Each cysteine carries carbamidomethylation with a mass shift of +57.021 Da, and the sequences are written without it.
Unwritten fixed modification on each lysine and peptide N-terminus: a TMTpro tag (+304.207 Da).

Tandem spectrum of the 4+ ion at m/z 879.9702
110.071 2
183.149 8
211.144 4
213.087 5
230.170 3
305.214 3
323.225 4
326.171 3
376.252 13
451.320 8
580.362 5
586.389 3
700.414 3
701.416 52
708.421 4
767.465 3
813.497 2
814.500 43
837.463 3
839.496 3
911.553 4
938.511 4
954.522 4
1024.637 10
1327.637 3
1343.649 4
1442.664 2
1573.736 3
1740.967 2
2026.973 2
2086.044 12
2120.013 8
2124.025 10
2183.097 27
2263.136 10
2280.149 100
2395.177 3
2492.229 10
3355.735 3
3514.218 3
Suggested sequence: APLDIPIPDPPPKDDEMETEQEK, probability 99%
PTMs: only the fixed ones | Mass error: -0.3 ppm | Measured neutral mass: 3515.852 Da | Residues the ladder does not order: P2-L3, P8-D14, E16-E18
Peaks accounted for: {"451.320": "y1", "580.362": "y2", "708.421": "y3", "837.463": "y4", "938.511": "y5", "1327.637": "y8", "1442.664": "y9", "376.252": "b1", "586.389": "b3", "701.416": "b4", "814.500": "b5", "911.553": "b6", "1024.637": "b7", "2263.136": "y14-H2O", "183.149": "int(PL-CO)", "211.144": "int(PL)", "213.087": "int(PD)", "326.171": "int(PLD)", "839.496": "int(PPPKD)", "954.522": "int(PPPKDD)", "305.214": "cleaved tag"}

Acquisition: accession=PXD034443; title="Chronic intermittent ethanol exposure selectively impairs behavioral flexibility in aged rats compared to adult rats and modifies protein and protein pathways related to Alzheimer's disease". Sample source (organism): Rattus norvegicus. Conditions of this sample: material: hippocampus; time: aged (70 weeks old at start); tmt mix: ethanol gavage and water gavage rats; fraction: 20. Protease: trypsin. Acquisition instrument: Q Exactive HF.